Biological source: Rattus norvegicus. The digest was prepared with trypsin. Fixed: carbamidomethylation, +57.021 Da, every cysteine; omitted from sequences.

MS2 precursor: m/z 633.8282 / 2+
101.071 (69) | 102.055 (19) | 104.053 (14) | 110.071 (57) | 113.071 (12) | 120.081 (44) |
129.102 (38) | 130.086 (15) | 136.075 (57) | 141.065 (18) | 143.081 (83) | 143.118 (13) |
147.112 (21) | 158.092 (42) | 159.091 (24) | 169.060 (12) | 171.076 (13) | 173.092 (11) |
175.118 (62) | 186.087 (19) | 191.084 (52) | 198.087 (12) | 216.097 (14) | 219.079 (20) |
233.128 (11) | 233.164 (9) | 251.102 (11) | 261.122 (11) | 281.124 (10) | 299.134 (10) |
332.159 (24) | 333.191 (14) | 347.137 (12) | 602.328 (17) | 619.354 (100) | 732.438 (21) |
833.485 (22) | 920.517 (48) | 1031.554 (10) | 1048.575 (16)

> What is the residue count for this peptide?
Peptide length = 11 residues.

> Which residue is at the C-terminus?
Arginine, R.

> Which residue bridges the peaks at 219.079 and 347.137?
The distance between the peaks is 128.058, which fits the residue mass of glutamine (Q), 128.059.

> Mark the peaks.
175.118 = y1 +R; 619.354 = y5; 732.438 = y6 +I; 833.485 = y7 +T; 920.517 = y8 +S; 1048.575 = y9 +Q; 219.079 = b2 +SM; 347.137 = b3 +Q; 158.092 = y1-NH3; 602.328 = y5-NH3; 1031.554 = y9-NH3; 191.084 = a2; 198.087 = internal QS-H2O; 216.097 = internal QS; 233.128 = internal PY-CO; 261.122 = internal PY; 332.159 = internal PYA; 101.071 = imm(Q); 104.053 = imm(M); 136.075 = imm(Y)

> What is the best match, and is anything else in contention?
#1 SMQSTIPYALR | high, 99%

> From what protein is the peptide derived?
Fibrinogen gamma chain (Fgg, P02680), residues 263 to 273.

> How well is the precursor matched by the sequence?
The error is -1.5 ppm relative to the theoretical m/z of 633.8292.

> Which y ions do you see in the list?
y1, y5, y6, y7, y8 and y9.